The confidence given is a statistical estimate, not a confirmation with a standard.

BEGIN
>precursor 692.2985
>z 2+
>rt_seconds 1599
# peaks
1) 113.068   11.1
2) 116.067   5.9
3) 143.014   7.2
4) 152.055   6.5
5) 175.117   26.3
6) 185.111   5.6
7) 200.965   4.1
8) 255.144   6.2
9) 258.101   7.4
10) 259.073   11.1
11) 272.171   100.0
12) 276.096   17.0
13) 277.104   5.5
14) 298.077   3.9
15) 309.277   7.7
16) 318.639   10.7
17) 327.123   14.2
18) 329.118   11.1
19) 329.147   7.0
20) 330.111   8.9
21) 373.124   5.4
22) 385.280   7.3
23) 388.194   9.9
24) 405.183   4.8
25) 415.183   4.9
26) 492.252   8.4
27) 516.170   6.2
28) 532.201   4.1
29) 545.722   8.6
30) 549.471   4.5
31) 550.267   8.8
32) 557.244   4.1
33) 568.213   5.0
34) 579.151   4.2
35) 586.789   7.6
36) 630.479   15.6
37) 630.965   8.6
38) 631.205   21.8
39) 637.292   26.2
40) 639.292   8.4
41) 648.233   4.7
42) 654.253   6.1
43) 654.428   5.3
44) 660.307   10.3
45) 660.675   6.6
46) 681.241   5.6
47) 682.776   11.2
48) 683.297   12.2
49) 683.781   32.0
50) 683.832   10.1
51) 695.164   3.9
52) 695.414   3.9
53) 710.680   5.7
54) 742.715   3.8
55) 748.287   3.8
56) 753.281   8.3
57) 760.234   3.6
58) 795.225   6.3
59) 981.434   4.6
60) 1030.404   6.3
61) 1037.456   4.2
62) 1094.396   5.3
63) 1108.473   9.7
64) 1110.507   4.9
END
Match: QM[+15.9949]AGEDVSYDPR
Confidence: secure
Modifications: oxidation on M2
Chemical formula: C56H86N16O23S
Theoretical neutral mass: 1382.5772 Da
Intensity explained: 48%
Backbone bonds with an ion: 7 of 11
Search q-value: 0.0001
Protein match: Membrane protein (aniA, I3R6M2)
Organism: Haloferax mediterranei
Order not shown by the fragments: Q1-M2, G4-D6, Y9-D10
Peak identities: 175.117 y1; 255.144 y2-NH3; 259.073 b2-NH3; 272.171 y2; 276.096 b2; 330.111 b3-NH3; 516.170 b5-NH3; 550.267 y4; 631.205 b6-NH3; 637.292 y5; 648.233 b6; 683.297 p-H2O++; 683.781 p-NH3++; 1037.456 y9; 1094.396 b10-H2O; 1108.473 y10

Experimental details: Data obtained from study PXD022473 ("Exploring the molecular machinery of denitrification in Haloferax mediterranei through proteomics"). Taxonomy: Haloferax mediterranei ATCC 33500. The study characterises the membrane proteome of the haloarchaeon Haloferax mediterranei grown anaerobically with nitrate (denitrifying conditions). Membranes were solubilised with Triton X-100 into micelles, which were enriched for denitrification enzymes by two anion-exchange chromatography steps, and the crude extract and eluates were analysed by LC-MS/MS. Recorded for this sample: strain: R-4 (ATCC 33500); material: membrane fraction (detergent micelles); genotype: wild type; treatment: anaerobic with 50 mM nitrate (denitrifying); time: 6 days anaerobic incubation; medium: 20% salt water with 0.5% yeast extract; extract: Triton X-100 solubilised membrane proteins; method: reversed-phase peptide LC, positive ESI QTOF, Auto MS/MS. Digestion of the proteins employed trypsin. Fragmentation | CID.